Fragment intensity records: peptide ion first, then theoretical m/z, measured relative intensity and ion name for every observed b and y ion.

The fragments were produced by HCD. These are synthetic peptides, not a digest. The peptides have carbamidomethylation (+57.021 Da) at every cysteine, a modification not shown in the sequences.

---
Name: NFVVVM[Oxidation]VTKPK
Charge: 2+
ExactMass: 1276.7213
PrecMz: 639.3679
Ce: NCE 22
mz: [147.113,244.166,262.119,361.187,372.261,409.744,459.278,460.255,473.308,508.812,559.324,572.377,582.346,706.359,719.412,805.428,818.480,906.475,917.549,1016.617,1034.570]
ab: [4,77,72,98,26,2,8,33,10,56,10,10,18,8,26,15,64,17,100,48,21]
ann: ["y1","y2","b2","b3","y3","y7²⁺","y8²⁺","b4","y4","y9²⁺","b5","y5","y10²⁺","b6","y6","b7","y7","b8","y8","y9","b9"]

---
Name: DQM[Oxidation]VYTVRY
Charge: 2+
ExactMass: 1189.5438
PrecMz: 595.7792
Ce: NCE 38
mz: [182.081,244.093,338.182,351.184,391.128,437.251,474.236,490.197,538.298,701.362,800.430,947.466]
ab: [3,63,18,1,41,16,1,2,78,100,58,10]
ann: ["y1","b2","y2","y5²⁺","b3","y3","y7²⁺","b4","y4","y5","y6","y7"]

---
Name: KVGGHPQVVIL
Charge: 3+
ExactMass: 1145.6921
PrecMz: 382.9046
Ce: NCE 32
mz: [132.102,245.186,342.214,352.696,402.230,451.764,479.272,704.384,803.452,902.521]
ab: [63,5,3,100,77,9,26,13,21,14]
ann: ["y1","y2","b4","b7²⁺","b8²⁺","b9²⁺","b5","b7","b8","b9"]

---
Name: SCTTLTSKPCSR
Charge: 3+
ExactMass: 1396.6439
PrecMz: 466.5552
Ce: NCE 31
mz: [175.119,248.070,260.121,262.151,324.168,349.118,367.684,418.208,422.182,450.165,474.750,519.234,525.274,575.798,647.329,655.813,664.297,734.361,835.409,948.493,1049.541]
ab: [2,31,11,2,7,3,9,51,5,1,45,100,47,89,15,9,1,34,42,14,2]
ann: ["y1","b2","y4²⁺","y2","y5²⁺","b3","y6²⁺","y7²⁺","y3","b4","y8²⁺","y4","y9²⁺","y10²⁺","y5","y11²⁺","b6","y6","y7","y8","y9"]

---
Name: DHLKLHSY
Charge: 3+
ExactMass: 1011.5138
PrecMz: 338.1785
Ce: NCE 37
mz: [182.081,253.093,269.113,366.177,372.711,406.172,494.272,519.256,647.351]
ab: [26,100,6,17,2,6,2,1,1]
ann: ["y1","b2","y2","b3","b6²⁺","y3","b4","y4","y5"]

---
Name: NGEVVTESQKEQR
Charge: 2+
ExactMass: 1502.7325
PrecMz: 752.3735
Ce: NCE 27
mz: [172.072,175.119,301.114,303.178,400.183,432.220,499.251,503.252,552.786,560.315,600.299,602.320,666.841,688.374,695.352,729.341,775.406,816.373,904.448,944.432,1005.496,1072.527,1104.564,1201.570,1203.633,1329.628,1332.675]
ab: [24,7,64,26,61,14,18,8,21,13,7,42,17,9,21,5,39,3,33,1,100,3,76,14,25,3,1]
ann: ["b2","y1","b3","y2","b4","y3","b5","y8²⁺","y9²⁺","y4","b6","y10²⁺","y11²⁺","y5","y12²⁺","b7","y6","b8","y7","b9","y8","b10","y9","b11","y10","b12","y11"]

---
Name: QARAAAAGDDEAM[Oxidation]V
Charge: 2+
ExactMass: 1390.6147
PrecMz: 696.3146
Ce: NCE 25
mz: [118.086,200.103,265.122,336.159,356.204,406.704,427.241,464.218,465.201,498.278,528.739,564.257,569.315,580.228,596.767,637.775,640.353,695.255,697.374,752.277,812.401,823.314,894.351,927.428,1056.470,1127.508,1192.526,1263.563,1274.543]
ab: [1,2,82,27,4,1,5,10,3,12,56,98,21,3,2,100,22,2,5,9,12,9,6,14,37,70,2,1,3]
ann: ["y1","b2","y2","y3","b3","b9²⁺","b4","b10²⁺","y4","b5","b11²⁺","b12²⁺","b6","y5","y12²⁺","b13²⁺","b7","y6","b8","y7","b9","y8","y9","b10","b11","b12","y12","y13","b13"]

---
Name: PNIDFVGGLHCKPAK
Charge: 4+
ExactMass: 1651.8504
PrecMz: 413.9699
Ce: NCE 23
mz: [147.113,212.103,218.150,315.203,323.176,325.187,356.199,370.697,405.222,427.239,440.214,455.750,484.261,533.795,587.282,603.328,607.329,740.387]
ab: [2,4,1,2,5,4,3,5,2,2,14,5,100,9,30,2,1,1]
ann: ["y1","b2","y2","y3","y9³⁺","b3","y10³⁺","y6²⁺","y11³⁺","y7²⁺","b4","y8²⁺","y9²⁺","y10²⁺","b5","y5","y11²⁺","y6"]

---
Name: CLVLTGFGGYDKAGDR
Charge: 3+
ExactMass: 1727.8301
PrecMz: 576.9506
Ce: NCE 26
mz: [175.119,273.653,274.122,347.167,373.190,412.698,418.204,441.209,469.720,486.274,543.254,546.299,571.765,587.322,622.289,661.326,678.831,720.353,728.365,784.907,824.390,881.411,938.433,1085.501,1142.522,1183.545,1243.570]
ab: [4,1,39,2,27,1,3,1,5,2,6,3,32,1,59,3,80,1,100,6,1,2,7,1,3,1,3]
ann: ["y1","y5²⁺","b2","y3","b3","y7²⁺","y4","y8²⁺","y9²⁺","b4","y10²⁺","y5","y11²⁺","b5","y12²⁺","y6","y13²⁺","b14²⁺","y14²⁺","y15²⁺","y7","y8","y9","y10","y11","b11","y12"]

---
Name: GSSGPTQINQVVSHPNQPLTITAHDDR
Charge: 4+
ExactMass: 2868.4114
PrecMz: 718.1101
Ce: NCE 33
mz: [145.061,175.119,271.620,289.114,290.146,307.138,310.154,357.662,386.167,405.173,414.204,464.728,487.215,493.251,521.270,538.938,542.232,567.948,569.796,600.971,613.269,615.273,633.826,633.994,676.680,714.317,714.694,728.357,739.373,752.389,795.075,802.395,807.903,827.401,842.400,851.419,861.109,866.424,900.953,928.448,950.487,1014.516,1041.532,1071.538,1129.082,1138.585,1477.739]
ab: [26,44,30,9,72,19,4,35,3,19,19,15,5,7,3,4,50,3,25,4,55,10,5,8,3,100,13,5,48,14,4,4,13,51,4,16,9,10,22,68,19,9,10,20,12,38,18]
ann: ["b2","y1","y4²⁺","b4","y2","y5²⁺","y8³⁺","y6²⁺","b5","y3","y7²⁺","y8²⁺","b6","y13³⁺","y9²⁺","y14³⁺","y4","y15³⁺","y10²⁺","y16³⁺","y5","b7","y11²⁺","y17³⁺","y18³⁺","y6","y19³⁺","b8","y13²⁺","y20³⁺","y21³⁺","b16²⁺","y14²⁺","y7","b9","y15²⁺","y23³⁺","b17²⁺","y16²⁺","y8","y17²⁺","y18²⁺","y9","y19²⁺","b22²⁺","y10","y13"]

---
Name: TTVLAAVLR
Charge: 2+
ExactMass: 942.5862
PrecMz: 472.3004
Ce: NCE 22
mz: [203.103,288.203,302.171,321.719,371.253,387.271,415.255,421.777,458.309,486.292,529.346,557.329,642.430,656.398,741.498,769.482,842.546]
ab: [50,6,26,1,15,13,16,3,39,6,89,3,100,1,89,1,3]
ann: ["b2","y2","b3","y6²⁺","y7²⁺","y3","b4","y8²⁺","y4","b5","y5","b6","y6","b7","y7","b8","y8"]

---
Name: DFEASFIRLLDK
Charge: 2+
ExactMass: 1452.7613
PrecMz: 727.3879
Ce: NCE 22
mz: [147.113,262.140,263.103,392.145,463.182,531.819,550.214,596.340,669.874,757.493,904.561,991.594,1062.631,1192.636,1307.663]
ab: [32,25,25,24,12,34,7,13,100,11,11,21,10,23,38]
ann: ["y1","y2","b2","b3","b4","y9²⁺","b5","y10²⁺","y11²⁺","y6","y7","y8","y9","b10","b11"]

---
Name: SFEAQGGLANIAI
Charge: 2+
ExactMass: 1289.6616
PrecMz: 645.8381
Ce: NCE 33
mz: [132.102,203.139,235.108,364.150,435.187,563.246,677.289,790.373,861.410,975.453]
ab: [73,100,73,55,32,15,26,37,36,46]
ann: ["y1","y2","b2","b3","b4","b5","b7","b8","b9","b10"]

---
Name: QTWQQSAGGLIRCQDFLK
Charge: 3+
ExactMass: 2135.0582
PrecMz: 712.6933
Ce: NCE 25
mz: [147.113,230.114,260.197,407.265,416.193,483.745,540.287,544.251,625.340,653.850,689.369,732.885,796.914,860.944,953.983,1004.507]
ab: [6,11,2,10,10,2,2,3,5,25,27,91,100,45,69,12]
ann: ["y1","b2","y2","y3","b3","y7²⁺","y8²⁺","b4","y10²⁺","y11²⁺","y12²⁺","y13²⁺","y14²⁺","y15²⁺","y16²⁺","y17²⁺"]